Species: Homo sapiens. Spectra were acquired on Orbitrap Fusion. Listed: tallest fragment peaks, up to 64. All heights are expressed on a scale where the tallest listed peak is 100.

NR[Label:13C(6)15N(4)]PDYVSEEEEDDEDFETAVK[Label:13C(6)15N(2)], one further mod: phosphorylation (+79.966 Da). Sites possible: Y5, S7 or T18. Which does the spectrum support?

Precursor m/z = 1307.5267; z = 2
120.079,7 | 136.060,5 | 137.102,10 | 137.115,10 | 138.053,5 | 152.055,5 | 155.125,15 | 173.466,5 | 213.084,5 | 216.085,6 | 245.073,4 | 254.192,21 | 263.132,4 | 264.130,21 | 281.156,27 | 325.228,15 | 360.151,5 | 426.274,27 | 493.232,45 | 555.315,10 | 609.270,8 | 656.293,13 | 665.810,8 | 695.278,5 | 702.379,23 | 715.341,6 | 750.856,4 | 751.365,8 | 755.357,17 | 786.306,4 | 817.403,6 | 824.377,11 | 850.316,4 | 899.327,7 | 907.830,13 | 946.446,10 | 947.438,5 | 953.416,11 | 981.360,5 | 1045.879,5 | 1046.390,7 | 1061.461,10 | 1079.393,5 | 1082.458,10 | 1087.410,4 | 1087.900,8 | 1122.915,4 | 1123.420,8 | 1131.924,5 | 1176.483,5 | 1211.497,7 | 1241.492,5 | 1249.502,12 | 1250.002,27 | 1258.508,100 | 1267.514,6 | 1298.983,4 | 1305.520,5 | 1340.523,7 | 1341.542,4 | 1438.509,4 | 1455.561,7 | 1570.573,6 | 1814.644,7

NR[Label:13C(6)15N(4)]PDYVS[Phospho]EEEEDDEDFETAVK[Label:13C(6)15N(2)], with S7 as the site. Putting the modification on S7 matches b5 at 656.293 and b6 at 755.357; putting it on Y5 does not. y4 at 426.274, y5 at 555.315 and y6 at 702.379 can be explained by S7 but not by T18.

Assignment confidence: firm, 99%
Ions assigned: y1 (155.125) | y2 (254.192) | y3 (325.228) | y4 (426.274) | y5 (555.315) | y6 (702.379) | y7 (817.403) | y8 (946.446) | y9 (1061.461) | y10 (1176.483) | b2 (281.156) | b4 (493.232) | b5 (656.293) | b6 (755.357) | b11 (1438.509) | y1-18 (137.115) | y20-18^2 (1241.492) | b2-17 (264.130) | b7-98 (824.377) | b8-98 (953.416) | b9-98 (1082.458) | b10-98 (1211.497) | b12-98 (1455.561) | b13-98 (1570.573) | b14-98^2 (850.316) | b15-98 (1814.644) | b15-98^2 (907.830) | b16-98^2 (981.360) | b17-98^2 (1045.879) | b19-98^2 (1131.924) | precursor-98^2 (1258.508) | precursor-17^2 (1298.983) | internal PD (213.084) | internal ED (245.073) | internal YV (263.132) | imm(F) (120.079) | y8 isotope (947.438) | b17-98^2 isotope (1046.390)